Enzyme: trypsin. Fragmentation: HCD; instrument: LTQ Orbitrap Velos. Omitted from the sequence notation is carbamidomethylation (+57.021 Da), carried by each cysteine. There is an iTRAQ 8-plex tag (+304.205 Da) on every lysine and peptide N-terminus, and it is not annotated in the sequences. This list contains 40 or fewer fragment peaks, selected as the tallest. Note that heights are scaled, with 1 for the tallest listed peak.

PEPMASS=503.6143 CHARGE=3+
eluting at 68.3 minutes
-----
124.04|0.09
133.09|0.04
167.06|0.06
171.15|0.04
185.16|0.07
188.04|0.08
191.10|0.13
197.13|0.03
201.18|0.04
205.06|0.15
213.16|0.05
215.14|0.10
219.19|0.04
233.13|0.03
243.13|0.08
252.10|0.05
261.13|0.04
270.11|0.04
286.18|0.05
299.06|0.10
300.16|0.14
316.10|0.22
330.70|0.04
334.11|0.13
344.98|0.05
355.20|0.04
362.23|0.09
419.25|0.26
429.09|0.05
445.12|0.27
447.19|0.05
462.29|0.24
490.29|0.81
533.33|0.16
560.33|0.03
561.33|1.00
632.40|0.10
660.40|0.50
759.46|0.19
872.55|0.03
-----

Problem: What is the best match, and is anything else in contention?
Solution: GGAAVVLEGM(ox)LTA
Reliability: 0.99

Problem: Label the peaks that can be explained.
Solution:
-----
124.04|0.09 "unknown"
133.09|0.04 "unknown"
167.06|0.06 "unknown"
171.15|0.04 "unknown"
185.16|0.07 "int VL-CO"
188.04|0.08 "unknown"
191.10|0.13 "y2"
197.13|0.03 "int LT-H2O"
201.18|0.04 "unknown"
205.06|0.15 "int GM(ox)"
213.16|0.05 "int VL"
215.14|0.10 "int LT"
219.19|0.04 "unknown"
233.13|0.03 "int M(ox)L-CO"
243.13|0.08 "int LE"
252.10|0.05 "unknown"
261.13|0.04 "int M(ox)L"
270.11|0.04 "unknown"
286.18|0.05 "y3-H2O"
299.06|0.10 "unknown"
300.16|0.14 "int LEG"
316.10|0.22 "int EGM(ox)-H2O"
330.70|0.04 "unknown"
334.11|0.13 "int EGM(ox)"
344.98|0.05 "unknown"
355.20|0.04 "unknown"
362.23|0.09 "b1"
419.25|0.26 "b2"
429.09|0.05 "unknown"
445.12|0.27 "unknown"
447.19|0.05 "int LEGM(ox)"
462.29|0.24 "a3"
490.29|0.81 "b3"
533.33|0.16 "a4"
560.33|0.03 "unknown"
561.33|1.00 "b4"
632.40|0.10 "a5"
660.40|0.50 "b5"
759.46|0.19 "b6"
872.55|0.03 "b7"
-----

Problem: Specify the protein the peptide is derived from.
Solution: Phenazine biosynthesis-like domain-containing protein (Pbld, Q68G31, Rattus norvegicus), residues 276 to 288; the same sequence is also encoded elsewhere (other genes: 2).

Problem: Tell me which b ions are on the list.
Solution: b1, b2, b3, b4, b5, b6 and b7.